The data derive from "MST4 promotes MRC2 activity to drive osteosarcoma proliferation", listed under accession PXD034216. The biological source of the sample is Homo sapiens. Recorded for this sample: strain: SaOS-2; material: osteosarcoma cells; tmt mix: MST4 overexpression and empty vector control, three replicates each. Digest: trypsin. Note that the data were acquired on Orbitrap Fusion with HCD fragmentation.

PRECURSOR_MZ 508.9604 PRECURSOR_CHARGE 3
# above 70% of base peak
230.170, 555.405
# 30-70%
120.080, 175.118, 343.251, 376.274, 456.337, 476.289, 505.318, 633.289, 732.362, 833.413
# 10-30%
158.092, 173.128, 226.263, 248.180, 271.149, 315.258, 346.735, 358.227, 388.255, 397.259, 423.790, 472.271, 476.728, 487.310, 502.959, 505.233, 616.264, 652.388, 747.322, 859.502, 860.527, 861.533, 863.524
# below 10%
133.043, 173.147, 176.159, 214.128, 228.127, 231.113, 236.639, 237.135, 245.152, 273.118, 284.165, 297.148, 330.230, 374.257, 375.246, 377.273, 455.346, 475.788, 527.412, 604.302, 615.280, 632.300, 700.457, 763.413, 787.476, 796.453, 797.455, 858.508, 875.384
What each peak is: b3 (555.405), cleaved tag (230.170), b2 (456.337), y1 (175.118), b1 (343.251), y5 (633.289), y6 (732.362), y7 (833.413), b4(2+) (346.735), b5-H2O(2+) (388.255), b5(2+) (397.259), a1 (315.258), y4 (505.233), p-H2O(3+) (502.959), y5-NH3 (616.264), y1-NH3 (158.092), y8-H2O(2+) (476.728), y5-H2O (615.280), a3 (527.412), VH internal (237.135), y2-NH3 (273.118)
Likeliest peptide: [TMT6plex]-IIVHTVQSQDR
Match confidence: very high
Modifications: a TMT 6/10/11-plex tag on the N-terminus; Precursor mass error: -1.9 ppm; Intensity explained: 48%; Backbone bonds with an ion: 8 of 10; Observed mass: 1523.859 Da; Order taken from the database: S8-D10